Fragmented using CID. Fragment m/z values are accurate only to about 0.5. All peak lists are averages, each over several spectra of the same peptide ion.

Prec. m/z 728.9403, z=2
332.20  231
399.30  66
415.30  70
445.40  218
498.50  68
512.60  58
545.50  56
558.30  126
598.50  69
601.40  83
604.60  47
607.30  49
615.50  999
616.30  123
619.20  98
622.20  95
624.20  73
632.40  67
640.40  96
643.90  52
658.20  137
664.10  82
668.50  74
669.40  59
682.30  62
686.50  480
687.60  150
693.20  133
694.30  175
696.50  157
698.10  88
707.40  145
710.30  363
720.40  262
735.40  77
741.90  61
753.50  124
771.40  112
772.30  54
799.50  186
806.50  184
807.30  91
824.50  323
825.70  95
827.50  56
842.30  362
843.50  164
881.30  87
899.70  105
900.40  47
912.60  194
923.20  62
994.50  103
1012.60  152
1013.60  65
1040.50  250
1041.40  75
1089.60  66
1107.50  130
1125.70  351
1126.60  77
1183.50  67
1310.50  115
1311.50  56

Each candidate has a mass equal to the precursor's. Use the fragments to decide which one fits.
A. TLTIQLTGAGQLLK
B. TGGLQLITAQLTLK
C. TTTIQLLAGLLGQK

Option C. Number of matched b and y ions: 7 for A, 1 for B and 16 for C.

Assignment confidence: almost certain, 99%
Fragment assignments: [(332.20, "y3+"), (399.30, "b4-H2O+"), (445.40, "y4+"), (545.50, "b5+"), (558.30, "y5+"), (598.50, "y6-NH3+"), (615.50, "y6+"), (640.40, "b6-H2O+"), (658.20, "b6+"), (668.50, "y7-H2O+"), (686.50, "y7+"), (687.60, "y7+ isotope"), (753.50, "b7-H2O+"), (771.40, "b7+"), (772.30, "b7+ isotope"), (799.50, "y8+"), (824.50, "b8-H2O+"), (842.30, "b8+"), (899.70, "b9+"), (912.60, "y9+"), (994.50, "b10-H2O+"), (1012.60, "b10+"), (1013.60, "b10+ isotope"), (1040.50, "y10+"), (1041.40, "y10+ isotope"), (1125.70, "b11+"), (1126.60, "b11+ isotope")]